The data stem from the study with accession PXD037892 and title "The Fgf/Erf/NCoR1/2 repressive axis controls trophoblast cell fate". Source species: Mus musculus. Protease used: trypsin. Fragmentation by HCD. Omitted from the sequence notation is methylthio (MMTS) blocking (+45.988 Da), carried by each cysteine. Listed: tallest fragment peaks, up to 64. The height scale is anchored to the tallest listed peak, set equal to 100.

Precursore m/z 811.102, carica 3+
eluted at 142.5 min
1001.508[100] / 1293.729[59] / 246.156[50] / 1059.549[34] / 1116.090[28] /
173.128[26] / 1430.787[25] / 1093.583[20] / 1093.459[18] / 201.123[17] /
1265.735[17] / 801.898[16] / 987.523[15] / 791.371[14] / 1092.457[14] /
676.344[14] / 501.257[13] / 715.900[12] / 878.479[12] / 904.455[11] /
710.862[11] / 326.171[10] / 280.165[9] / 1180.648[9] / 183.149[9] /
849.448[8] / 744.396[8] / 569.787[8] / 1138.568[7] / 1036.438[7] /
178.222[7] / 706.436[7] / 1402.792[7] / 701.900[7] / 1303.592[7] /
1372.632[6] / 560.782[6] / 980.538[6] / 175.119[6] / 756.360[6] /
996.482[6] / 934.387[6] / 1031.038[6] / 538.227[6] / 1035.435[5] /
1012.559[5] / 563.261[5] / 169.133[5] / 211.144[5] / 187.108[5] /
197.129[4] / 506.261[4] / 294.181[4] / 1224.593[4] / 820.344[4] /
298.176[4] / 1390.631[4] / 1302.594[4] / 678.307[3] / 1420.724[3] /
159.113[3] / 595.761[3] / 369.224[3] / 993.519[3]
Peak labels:
175.12 → y_1 +R
246.16 → y_2 +A
563.26 → y_5 +MAD
676.34 → y_6 +I
791.37 → y_7 +D
904.46 → y_8 +L
1001.51 → y_9 +P
501.26 → y_9²⁺
1138.57 → y_10 +H
569.79 → y_10²⁺
987.52 → y_18²⁺
1031.04 → y_19²⁺ +S
1059.55 → y_20²⁺ +G
1116.09 → y_21²⁺ +I
744.40 → y_21³⁺
201.12 → b_2 +SI
1012.56 → b_10
1180.65 → b_12 +PA
1293.73 → b_13 +L
1430.79 → b_14 +H
715.90 → b_14²⁺
878.48 → b_17²⁺ +PLD
1093.58 → b_21²⁺
560.78 → y_10-H2O²⁺
173.13 → a_2
1265.74 → a_13
1402.79 → a_14
183.15 → internal PL-CO
211.14 → internal PL
326.17 → internal PLD
First choice: SIIGSPGRPFPALHPLDIMADAR
ID confidence: very high
Modified residues: none
Molecular formula: C109H175N31O30S
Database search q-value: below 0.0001
Species: Mus musculus
Residues whose order the peaks leave open: S1-I2, P6-F10, P11-A12, M19-D21